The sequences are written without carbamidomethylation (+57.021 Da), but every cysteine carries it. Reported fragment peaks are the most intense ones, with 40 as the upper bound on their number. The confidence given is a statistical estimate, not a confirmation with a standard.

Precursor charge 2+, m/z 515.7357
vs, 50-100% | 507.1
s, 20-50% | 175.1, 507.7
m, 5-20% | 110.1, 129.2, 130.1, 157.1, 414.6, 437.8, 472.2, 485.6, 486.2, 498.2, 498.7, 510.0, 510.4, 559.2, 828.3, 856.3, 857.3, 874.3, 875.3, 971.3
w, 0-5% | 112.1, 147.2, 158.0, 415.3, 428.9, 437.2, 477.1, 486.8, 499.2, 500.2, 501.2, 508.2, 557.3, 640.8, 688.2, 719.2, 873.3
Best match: RWECSHR (prob. 99%)
Calculated monoisotopic mass: 1029.4563 Da; Protein's organism: Homo sapiens; Order not shown by the fragments: C4-S5
Ion assignments:
| m/z | ion |
|---|---|
| 110.1 | immonium H |
| 129.2 | a1 |
| 157.1 | y1-H2O |
| 175.1 | y1 |
| 437.8 | y6^2+ |
| 472.2 | b3 |
| 507.1 | precursor-H2O^2+ |
| 559.2 | y4 |
| 688.2 | y5 |
| 719.2 | b5 |
| 856.3 | b6 |
| 874.3 | y6 |
| 875.3 | y6 isotope |

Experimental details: Material from Homo sapiens was analysed. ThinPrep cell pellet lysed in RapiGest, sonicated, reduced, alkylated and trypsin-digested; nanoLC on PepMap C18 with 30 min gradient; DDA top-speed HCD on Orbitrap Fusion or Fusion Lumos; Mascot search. Sample details: material: cervical cytology cells (ThinPrep liquid-based sample); method: Orbitrap Fusion Lumos, DDA. Peptides were generated by digestion with trypsin. Expect fragment mass errors of up to 0.5 m/z.